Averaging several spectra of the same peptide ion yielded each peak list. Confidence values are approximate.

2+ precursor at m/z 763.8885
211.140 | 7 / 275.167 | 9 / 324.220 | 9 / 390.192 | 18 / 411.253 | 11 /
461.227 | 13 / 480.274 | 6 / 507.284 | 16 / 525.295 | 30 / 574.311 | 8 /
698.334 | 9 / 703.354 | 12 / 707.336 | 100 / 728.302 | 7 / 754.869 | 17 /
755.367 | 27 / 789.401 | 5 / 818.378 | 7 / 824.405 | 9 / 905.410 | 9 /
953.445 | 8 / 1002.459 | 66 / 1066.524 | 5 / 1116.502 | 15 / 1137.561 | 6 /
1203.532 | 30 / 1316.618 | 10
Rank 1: IPISNPSDELAN[+0.9840]GAK
Probability: 99%
Other contenders: none
Formula: C65H107N17O25
Explained intensity: 96%
Order not shown by the fragments: G13-K15
Assignments: 211.14 (b2), 275.17 (y3), 324.22 (b3), 390.19 (y4), 411.25 (b4), 461.23 (y5), 507.28 (b5-H2O), 525.30 (b5), 574.31 (y6), 698.33 (y14-H2O(2+)), 703.35 (y7), 707.34 (y14(2+)), 754.87 (parent-H2O(2+)), 755.37 (parent-NH3(2+)), 818.38 (y8), 824.41 (b8), 905.41 (y9), 953.45 (b9), 1002.46 (y10), 1066.52 (b10), 1116.50 (y11), 1137.56 (b11), 1203.53 (y12), 1316.62 (y13)

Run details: The sample was prepared from Zea mays. Note that fragmentation was by CID.